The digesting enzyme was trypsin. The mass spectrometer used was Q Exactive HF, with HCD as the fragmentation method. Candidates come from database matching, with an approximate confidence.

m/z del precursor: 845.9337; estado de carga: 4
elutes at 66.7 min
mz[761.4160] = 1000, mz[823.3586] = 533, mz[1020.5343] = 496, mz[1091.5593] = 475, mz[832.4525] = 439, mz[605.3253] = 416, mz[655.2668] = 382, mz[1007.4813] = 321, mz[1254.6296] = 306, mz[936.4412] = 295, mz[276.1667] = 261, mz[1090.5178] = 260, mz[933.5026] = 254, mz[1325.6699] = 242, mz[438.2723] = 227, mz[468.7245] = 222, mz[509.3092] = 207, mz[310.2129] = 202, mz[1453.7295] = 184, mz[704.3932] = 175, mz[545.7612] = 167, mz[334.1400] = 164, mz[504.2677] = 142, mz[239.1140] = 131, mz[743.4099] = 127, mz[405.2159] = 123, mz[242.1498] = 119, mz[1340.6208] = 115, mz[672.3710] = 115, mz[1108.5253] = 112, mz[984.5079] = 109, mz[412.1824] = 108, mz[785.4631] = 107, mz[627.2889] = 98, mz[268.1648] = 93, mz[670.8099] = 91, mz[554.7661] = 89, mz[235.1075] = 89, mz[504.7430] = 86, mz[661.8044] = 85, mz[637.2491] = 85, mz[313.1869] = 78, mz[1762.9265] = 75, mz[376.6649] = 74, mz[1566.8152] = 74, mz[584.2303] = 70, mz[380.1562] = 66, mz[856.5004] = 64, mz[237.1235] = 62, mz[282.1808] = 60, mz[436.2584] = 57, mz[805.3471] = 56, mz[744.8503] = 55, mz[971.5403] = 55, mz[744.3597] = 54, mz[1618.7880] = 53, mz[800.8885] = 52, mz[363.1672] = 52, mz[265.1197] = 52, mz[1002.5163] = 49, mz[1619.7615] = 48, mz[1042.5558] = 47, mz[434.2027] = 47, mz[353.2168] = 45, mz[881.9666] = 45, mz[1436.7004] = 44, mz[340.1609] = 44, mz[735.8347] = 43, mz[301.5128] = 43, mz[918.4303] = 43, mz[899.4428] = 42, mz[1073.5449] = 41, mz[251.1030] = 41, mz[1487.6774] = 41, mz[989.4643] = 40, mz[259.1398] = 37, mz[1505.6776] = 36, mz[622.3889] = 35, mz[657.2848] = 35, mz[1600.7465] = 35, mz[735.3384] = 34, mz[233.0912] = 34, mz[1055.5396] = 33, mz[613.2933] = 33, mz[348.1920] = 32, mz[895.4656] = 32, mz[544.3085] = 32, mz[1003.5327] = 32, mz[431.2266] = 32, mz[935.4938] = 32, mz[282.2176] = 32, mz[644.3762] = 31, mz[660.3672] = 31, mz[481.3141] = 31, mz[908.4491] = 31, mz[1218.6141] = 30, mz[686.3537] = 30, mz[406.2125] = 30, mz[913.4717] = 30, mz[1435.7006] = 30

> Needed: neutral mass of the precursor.
3379.706 Da, from (m/z − 1.00728) × 4.

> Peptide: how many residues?
32 amino acid residues.

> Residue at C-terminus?
Residue: arginine (R).

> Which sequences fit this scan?
THTDEAPALATYSFLPVIQAYASTAGVTVETR - 99%

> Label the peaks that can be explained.
y2 276.1667
y5 605.3253
y6 704.3932
y7 761.4160
y8 832.4525
y9 933.5026
y10 1020.5343
y11 1091.5593
y12 1254.6296
y13 1325.6699
y14 1453.7295
y15 1566.8152
y17 1762.9265
y17^2 881.9666
b2 239.1140
b3 340.1609
b5 584.2303
b6 655.2668
b7^2 376.6649
b8 823.3586
b8^2 412.1824
b9 936.4412
b9^2 468.7245
b10 1007.4813
b11 1108.5253
b11^2 554.7661
b14 1505.6776
b15 1618.7880
y2-NH3 259.1398
y7-H2O 743.4099
y10-H2O 1002.5163
y14-NH3 1436.7004
y19-NH3^2 1003.5327
b8-H2O 805.3471
b9-H2O 918.4303
b10-H2O 989.4643
b11-H2O 1090.5178
b11-H2O^2 545.7612
b12-H2O^2 627.2889
b13-H2O 1340.6208
b13-H2O^2 670.8099
b14-H2O 1487.6774
b15-H2O^2 800.8885
a9 908.4491
internal YS-H2O 233.0912
internal SF 235.1075
internal TY-CO 237.1235
internal IQ 242.1498
internal YS 251.1030
internal TY 265.1197
internal PAL 282.1808
internal LPV 310.2129
internal IQA 313.1869
internal SFL 348.1920
internal APAL 353.2168
internal QAY 363.1672
internal QAYA 434.2027
internal PVIQ 438.2723
internal PVIQA 509.3092
internal PVIQAY 672.3710

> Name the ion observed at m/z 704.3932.
Assignment for m/z 704.3932: y6, i.e. the last 6 residues (VTVETR), charge 1+.

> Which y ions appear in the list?
y2, y5, y6, y7, y8, y9, y10, y11, y12, y13, y14, y15 and y17.

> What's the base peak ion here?
Peak m/z 761.4160 -> y7: the last 7 residues (GVTVETR), charge 1+.